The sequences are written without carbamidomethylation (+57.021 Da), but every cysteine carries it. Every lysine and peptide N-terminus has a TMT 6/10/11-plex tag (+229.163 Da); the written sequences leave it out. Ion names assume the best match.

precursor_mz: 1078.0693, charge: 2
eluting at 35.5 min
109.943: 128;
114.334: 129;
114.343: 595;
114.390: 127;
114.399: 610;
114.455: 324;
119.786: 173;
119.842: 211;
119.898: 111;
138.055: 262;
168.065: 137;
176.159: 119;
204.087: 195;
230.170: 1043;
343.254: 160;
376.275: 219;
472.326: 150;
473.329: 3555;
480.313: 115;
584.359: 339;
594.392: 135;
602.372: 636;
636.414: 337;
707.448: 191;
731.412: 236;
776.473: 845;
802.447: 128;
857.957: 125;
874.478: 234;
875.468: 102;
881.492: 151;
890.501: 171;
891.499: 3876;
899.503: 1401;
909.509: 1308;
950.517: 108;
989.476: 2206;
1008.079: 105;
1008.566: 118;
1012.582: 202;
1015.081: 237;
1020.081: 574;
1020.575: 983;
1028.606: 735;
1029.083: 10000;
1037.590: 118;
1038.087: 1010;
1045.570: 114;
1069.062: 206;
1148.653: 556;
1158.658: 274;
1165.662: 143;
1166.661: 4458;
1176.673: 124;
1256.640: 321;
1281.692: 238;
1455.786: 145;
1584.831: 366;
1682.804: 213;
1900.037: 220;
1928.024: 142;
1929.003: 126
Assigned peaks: 376.275 y1 +K; 473.329 y2 +P; 602.372 y3 +E; 731.412 y4 +E; 802.447 y5 +A; 899.503 y6 +P; 1012.582 y7 +L; 1166.661 y9 +PG; 1281.692 y10 +D; 343.254 b1 +I; 480.313 b2 +H; 636.414 b3 +R; 707.448 b4 +A; 989.476 b6 +S(ph)D; 1256.640 b9 +PGL; 1682.804 b13; 584.359 y3-18; 881.492 y6-18; 1148.653 y9-18; 857.957 y14-98^2; 776.473 b5-98; 891.499 b6-98; 1045.570 b8-98; 1158.658 b9-98; 1455.786 b12-98; 1584.831 b13-98; 1029.083 precursor-98^2; 1069.062 precursor-18^2; 230.170 cleaved tag
Peptide: IHRAS(ph)DPGLPAEEPK
Posterior probability: 99%
Also possible: n/a
Modifications: phosphorylation on S5
Precursor mass error: +0.0 ppm
Explained intensity: 77%
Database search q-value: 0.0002
Protein match: Multifunctional protein CAD (Cad, B2RQC6)
Taxon: Mus musculus
Neutral mass: 2154.124 Da
Stretches of unproven order: P7-G8

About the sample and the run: The sample derives from Mus musculus. Conditions of this sample: material: liver; extract: phosphopeptides (IMAC enrichment). The proteins underwent trypsin digestion. The mass spectrometer used was Q Exactive Plus, with HCD as the fragmentation method.